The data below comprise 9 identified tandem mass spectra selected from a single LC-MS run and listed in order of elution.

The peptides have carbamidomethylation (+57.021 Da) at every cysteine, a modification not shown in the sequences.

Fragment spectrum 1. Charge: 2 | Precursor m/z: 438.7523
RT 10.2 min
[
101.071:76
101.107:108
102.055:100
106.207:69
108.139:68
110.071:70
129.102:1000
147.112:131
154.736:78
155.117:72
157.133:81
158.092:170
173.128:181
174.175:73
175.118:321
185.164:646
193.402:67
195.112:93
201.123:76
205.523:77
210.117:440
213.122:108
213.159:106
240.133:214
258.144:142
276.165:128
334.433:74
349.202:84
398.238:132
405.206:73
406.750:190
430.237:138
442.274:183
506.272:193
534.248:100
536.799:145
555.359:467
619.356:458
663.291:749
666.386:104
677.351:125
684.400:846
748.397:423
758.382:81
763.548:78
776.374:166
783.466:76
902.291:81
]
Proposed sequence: KEIAM[+15.9949]LR
Assignment confidence: 0.99
Interpreted peaks:
m/z 101.107: a1+
m/z 102.055: imm E
m/z 158.092: y1-NH3+
m/z 175.118: y1+
m/z 213.122: b4-NH3++
m/z 240.133: b2-H2O+
m/z 258.144: b2+
m/z 406.750: precursor-CH4SO++
m/z 430.237: precursor-NH3++
m/z 442.274: y4-CH4SO+
m/z 506.272: y4+
m/z 555.359: y5-CH4SO+
m/z 619.356: y5+
m/z 684.400: y6-CH4SO+
m/z 748.397: y6+

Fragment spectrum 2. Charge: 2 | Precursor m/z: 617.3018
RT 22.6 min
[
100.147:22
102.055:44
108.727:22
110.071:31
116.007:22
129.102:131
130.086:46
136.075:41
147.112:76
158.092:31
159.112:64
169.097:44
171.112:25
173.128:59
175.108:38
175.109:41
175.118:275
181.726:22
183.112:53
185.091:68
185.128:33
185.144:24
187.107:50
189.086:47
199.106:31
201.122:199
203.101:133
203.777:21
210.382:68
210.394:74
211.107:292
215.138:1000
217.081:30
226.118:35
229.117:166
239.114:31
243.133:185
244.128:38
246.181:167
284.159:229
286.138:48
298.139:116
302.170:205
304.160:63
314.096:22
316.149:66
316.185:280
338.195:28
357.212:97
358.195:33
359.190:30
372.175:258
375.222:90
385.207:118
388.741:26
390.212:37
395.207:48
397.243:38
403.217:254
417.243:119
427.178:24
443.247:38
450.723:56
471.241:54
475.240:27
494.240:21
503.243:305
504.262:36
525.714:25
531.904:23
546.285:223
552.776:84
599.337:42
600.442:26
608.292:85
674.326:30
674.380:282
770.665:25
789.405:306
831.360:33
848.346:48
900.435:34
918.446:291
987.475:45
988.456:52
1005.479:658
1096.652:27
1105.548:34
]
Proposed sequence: [+42.0106]-SVSEDKELER
Assignment confidence: 0.99
Interpreted peaks:
m/z 102.055: a1+
m/z 158.092: y1-NH3+
m/z 159.112: int VS-CO
m/z 169.097: int VS-H2O
m/z 175.118: y1+
m/z 187.107: int VS
m/z 189.086: int SE-CO
m/z 201.122: a2+
m/z 211.107: b2-H2O+
m/z 215.138: int EL-CO
m/z 217.081: int SE
m/z 229.117: b2+
m/z 243.133: int EL
m/z 244.128: int DK
m/z 298.139: b3-H2O+
m/z 304.160: y2+
m/z 316.149: b3+
m/z 372.175: int ELE
m/z 395.207: y6++
m/z 417.243: y3+
m/z 427.178: b4-H2O+
m/z 450.723: y7-H2O++
m/z 494.240: y8-H2O++
m/z 503.243: y8++
m/z 546.285: y4+
m/z 552.776: y9++
m/z 608.292: precursor-H2O++
m/z 674.380: y5+
m/z 789.405: y6+
m/z 900.435: y7-H2O+
m/z 918.446: y7+
m/z 987.475: y8-H2O+
m/z 988.456: y8-NH3+
m/z 1005.479: y8+

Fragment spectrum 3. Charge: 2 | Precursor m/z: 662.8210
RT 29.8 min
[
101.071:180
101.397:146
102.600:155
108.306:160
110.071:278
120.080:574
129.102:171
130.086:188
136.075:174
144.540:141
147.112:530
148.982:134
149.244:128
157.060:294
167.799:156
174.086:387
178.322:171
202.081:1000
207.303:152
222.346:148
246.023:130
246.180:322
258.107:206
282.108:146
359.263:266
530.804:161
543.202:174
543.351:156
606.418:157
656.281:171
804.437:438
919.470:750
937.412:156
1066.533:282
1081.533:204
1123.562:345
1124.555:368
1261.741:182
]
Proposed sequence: NSGFDSQETIVK
Assignment confidence: 0.99
Interpreted peaks:
m/z 101.071: imm Q
m/z 120.080: imm F
m/z 129.102: y1-H2O+
m/z 130.086: y1-NH3+
m/z 147.112: y1+
m/z 174.086: a2+
m/z 202.081: b2+
m/z 246.180: y2+
m/z 258.107: int QE
m/z 359.263: y3+
m/z 804.437: y7+
m/z 919.470: y8+
m/z 1066.533: y9+
m/z 1123.562: y10+

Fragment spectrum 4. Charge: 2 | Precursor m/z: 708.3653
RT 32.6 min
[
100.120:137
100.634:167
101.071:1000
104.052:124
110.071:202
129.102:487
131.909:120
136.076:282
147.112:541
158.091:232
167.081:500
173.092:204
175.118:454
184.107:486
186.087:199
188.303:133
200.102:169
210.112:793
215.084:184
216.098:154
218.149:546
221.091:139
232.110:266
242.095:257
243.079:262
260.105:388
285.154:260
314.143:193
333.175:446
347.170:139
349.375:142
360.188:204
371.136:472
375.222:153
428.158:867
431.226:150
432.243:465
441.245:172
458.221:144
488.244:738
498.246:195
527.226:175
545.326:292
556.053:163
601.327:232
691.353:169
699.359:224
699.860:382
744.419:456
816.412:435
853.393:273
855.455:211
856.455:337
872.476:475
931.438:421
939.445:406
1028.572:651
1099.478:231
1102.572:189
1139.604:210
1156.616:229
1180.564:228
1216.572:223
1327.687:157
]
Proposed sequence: QMQGVQAQLVDAK
Assignment confidence: 0.90
Interpreted peaks:
m/z 101.071: a1+
m/z 104.052: imm M
m/z 129.102: y1-H2O+
m/z 147.112: y1+
m/z 158.091: int QG-CO
m/z 186.087: int QG
m/z 200.102: int QA
m/z 218.149: y2+
m/z 232.110: a2+
m/z 242.095: b2-H2O+
m/z 243.079: b2-NH3+
m/z 260.105: b2+
m/z 285.154: int QGV
m/z 333.175: y3+
m/z 371.136: b3-NH3+
m/z 428.158: b4-NH3+
m/z 432.243: y4+
m/z 441.245: int QAQL
m/z 527.226: b5-NH3+
m/z 545.326: y5+
m/z 699.359: precursor-H2O++
m/z 744.419: y7+
m/z 853.393: b8-H2O+
m/z 855.455: y8-NH3+
m/z 872.476: y8+
m/z 1028.572: y10+
m/z 1139.604: y11-NH3+
m/z 1156.616: y11+
m/z 1180.564: b11-H2O+
Likely co-fragmented peptide: AEDGLDSQLPSER (2+, m/z 708.83): y1+ 175.118, y4+ 488.244, y5+ 601.327, y7+ 816.412, y8+ 931.438, y11+ 1216.572

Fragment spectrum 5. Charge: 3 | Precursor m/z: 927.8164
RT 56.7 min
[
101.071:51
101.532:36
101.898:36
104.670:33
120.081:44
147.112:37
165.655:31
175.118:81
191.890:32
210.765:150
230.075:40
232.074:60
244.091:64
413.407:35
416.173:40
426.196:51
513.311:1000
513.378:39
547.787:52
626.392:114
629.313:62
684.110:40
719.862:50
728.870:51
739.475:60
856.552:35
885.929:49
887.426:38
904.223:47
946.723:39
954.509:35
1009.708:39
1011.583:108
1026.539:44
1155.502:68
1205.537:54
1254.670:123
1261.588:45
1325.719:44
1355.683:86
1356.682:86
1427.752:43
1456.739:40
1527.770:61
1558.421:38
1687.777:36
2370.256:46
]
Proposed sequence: ACGVTRPVIACAVTANEGSQLIPQIR
Assignment confidence: 0.90
Interpreted peaks:
m/z 101.071: imm Q
m/z 175.118: y1+
m/z 232.074: b2+
m/z 244.091: int NE
m/z 416.173: int TANE
m/z 513.311: y4+
m/z 626.392: y5+
m/z 719.862: b14-H2O++
m/z 728.870: b14++
m/z 739.475: y6+
m/z 885.929: b17++
m/z 954.509: b9+
m/z 1011.583: y9+
m/z 1254.670: y11+
m/z 1325.719: y12+
m/z 1355.683: b13+
m/z 1356.682: b13+ iso1
m/z 1456.739: b14+
m/z 1527.770: b15+

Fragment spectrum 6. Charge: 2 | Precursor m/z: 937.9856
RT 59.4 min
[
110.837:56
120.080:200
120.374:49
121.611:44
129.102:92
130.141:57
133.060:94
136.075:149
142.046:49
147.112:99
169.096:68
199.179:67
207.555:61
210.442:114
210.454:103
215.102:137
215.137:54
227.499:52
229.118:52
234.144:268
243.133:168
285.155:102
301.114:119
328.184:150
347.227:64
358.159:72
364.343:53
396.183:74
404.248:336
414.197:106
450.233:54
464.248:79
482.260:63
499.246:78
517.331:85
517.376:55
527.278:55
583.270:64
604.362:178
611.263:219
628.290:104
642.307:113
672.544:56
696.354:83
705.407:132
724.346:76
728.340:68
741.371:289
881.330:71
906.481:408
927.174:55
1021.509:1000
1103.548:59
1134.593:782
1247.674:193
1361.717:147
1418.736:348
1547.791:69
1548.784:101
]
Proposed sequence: VDIEGNLIDGGSTSLGISK
Assignment confidence: 0.99
Interpreted peaks:
m/z 129.102: y1-H2O+
m/z 147.112: y1+
m/z 215.102: b2+
m/z 215.137: int IE-CO
m/z 229.118: int DI
m/z 234.144: y2+
m/z 243.133: int IE
m/z 285.155: int GNL
m/z 301.114: int EGN
m/z 328.184: b3+
m/z 347.227: y3+
m/z 358.159: int DIE
m/z 404.248: y4+
m/z 414.197: int IEGN
m/z 517.331: y5+
m/z 604.362: y6+
m/z 611.263: b6-NH3+
m/z 628.290: b6+
m/z 705.407: y7+
m/z 724.346: b7-NH3+
m/z 741.371: b7+
m/z 906.481: y10+
m/z 1021.509: y11+
m/z 1134.593: y12+
m/z 1247.674: y13+
m/z 1361.717: y14+
m/z 1418.736: y15+
m/z 1547.791: y16+
m/z 1548.784: y16+ iso1

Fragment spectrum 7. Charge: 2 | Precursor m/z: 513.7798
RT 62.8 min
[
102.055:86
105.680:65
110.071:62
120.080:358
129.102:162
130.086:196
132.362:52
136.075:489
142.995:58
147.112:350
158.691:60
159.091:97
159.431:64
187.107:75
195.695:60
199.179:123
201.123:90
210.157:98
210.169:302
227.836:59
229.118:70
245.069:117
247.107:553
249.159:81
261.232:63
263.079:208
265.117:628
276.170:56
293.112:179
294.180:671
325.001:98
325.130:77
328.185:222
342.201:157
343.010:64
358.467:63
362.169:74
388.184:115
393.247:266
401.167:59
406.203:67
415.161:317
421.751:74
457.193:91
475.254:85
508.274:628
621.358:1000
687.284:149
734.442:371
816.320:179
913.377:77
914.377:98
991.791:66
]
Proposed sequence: EYILDVFK
Assignment confidence: 0.99
Interpreted peaks:
m/z 102.055: a1+
m/z 120.080: imm F
m/z 129.102: y1-H2O+
m/z 130.086: y1-NH3+
m/z 136.075: imm Y
m/z 147.112: y1+
m/z 201.123: int LD-CO
m/z 229.118: int LD
m/z 265.117: a2+
m/z 276.170: y2-H2O+
m/z 293.112: b2+
m/z 294.180: y2+
m/z 328.185: int LDV
m/z 342.201: int ILD
m/z 362.169: int DVF
m/z 388.184: b3-H2O+
m/z 393.247: y3+
m/z 475.254: int LDVF
m/z 508.274: y4+
m/z 621.358: y5+
m/z 734.442: y6+

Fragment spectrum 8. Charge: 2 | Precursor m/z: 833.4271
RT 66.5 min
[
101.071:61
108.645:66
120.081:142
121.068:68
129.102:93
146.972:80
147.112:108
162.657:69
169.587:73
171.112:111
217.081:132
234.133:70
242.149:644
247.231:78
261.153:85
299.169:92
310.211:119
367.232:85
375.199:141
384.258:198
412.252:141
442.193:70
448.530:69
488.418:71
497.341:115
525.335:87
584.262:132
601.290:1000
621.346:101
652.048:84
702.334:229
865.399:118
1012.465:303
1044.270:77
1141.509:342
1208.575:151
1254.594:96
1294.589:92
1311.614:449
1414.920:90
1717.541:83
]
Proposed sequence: AGLLGLEFYTPENNK
Assignment confidence: 0.99
Interpreted peaks:
m/z 101.071: a2+
m/z 120.081: imm F
m/z 129.102: y1-H2O+
m/z 147.112: y1+
m/z 171.112: int GL
m/z 242.149: b3+
m/z 261.153: y2+
m/z 375.199: y3+
m/z 384.258: a5+
m/z 412.252: b5+
m/z 442.193: int TPEN
m/z 497.341: a6+
m/z 525.335: b6+
m/z 584.262: y5-NH3+
m/z 601.290: y5+
m/z 702.334: y6+
m/z 865.399: y7+
m/z 1012.465: y8+
m/z 1141.509: y9+
m/z 1254.594: y10+
m/z 1294.589: y11-NH3+
m/z 1311.614: y11+

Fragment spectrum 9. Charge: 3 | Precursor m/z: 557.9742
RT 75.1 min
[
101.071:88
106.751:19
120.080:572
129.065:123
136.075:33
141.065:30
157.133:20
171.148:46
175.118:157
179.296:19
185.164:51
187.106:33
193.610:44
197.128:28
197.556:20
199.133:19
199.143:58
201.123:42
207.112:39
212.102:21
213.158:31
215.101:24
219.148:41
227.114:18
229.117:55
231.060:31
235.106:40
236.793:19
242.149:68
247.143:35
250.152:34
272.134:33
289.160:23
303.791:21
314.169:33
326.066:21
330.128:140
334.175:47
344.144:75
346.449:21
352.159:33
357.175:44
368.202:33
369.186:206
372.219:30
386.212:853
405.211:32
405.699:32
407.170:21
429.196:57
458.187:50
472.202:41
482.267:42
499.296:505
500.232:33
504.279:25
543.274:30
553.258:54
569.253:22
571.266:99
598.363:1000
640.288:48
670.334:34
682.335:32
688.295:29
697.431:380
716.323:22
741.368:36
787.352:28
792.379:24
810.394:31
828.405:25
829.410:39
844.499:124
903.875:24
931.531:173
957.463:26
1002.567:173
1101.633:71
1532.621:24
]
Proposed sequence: GAIDDVVASFVVLPNR
Assignment confidence: 0.99
Interpreted peaks:
m/z 101.071: a2+
m/z 120.080: imm F
m/z 129.065: b2+
m/z 171.148: int VV-CO
m/z 175.118: y1+
m/z 185.164: int VL-CO
m/z 187.106: int DV-CO
m/z 193.610: y3++
m/z 199.143: int VV
m/z 201.123: int ID-CO
m/z 207.112: int SF-CO
m/z 212.102: int PN
m/z 213.158: int VL
m/z 215.101: int DV
m/z 219.148: int FV-CO
m/z 229.117: int ID
m/z 231.060: int DD
m/z 235.106: int SF
m/z 242.149: b3+
m/z 247.143: int FV
m/z 250.152: y4++
m/z 272.134: y2-NH3+
m/z 289.160: y2+
m/z 314.169: int DVV
m/z 330.128: int DDV
m/z 334.175: int SFV
m/z 344.144: int IDD
m/z 357.175: b4+
m/z 368.202: y3-H2O+
m/z 369.186: y3-NH3+
m/z 386.212: y3+
m/z 405.211: int VASF
m/z 429.196: int DDVV
m/z 472.202: b5+
m/z 482.267: y4-NH3+
m/z 499.296: y4+
m/z 543.274: a6+
m/z 553.258: b6-H2O+
m/z 571.266: b6+
m/z 598.363: y5+
m/z 670.334: b7+
m/z 697.431: y6+
m/z 741.368: b8+
m/z 810.394: b9-H2O+
m/z 828.405: b9+
m/z 844.499: y7+
m/z 931.531: y8+
m/z 957.463: b10-H2O+
m/z 1002.567: y9+
m/z 1101.633: y10+

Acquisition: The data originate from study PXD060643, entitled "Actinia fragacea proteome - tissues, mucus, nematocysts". Sample origin: Actinia fragacea. Conditions of this sample: extract: SDT buffer protein extract, trypsin digest. The peptides come from proteins digested with trypsin. The experiment used Q Exactive HF as its mass spectrometer.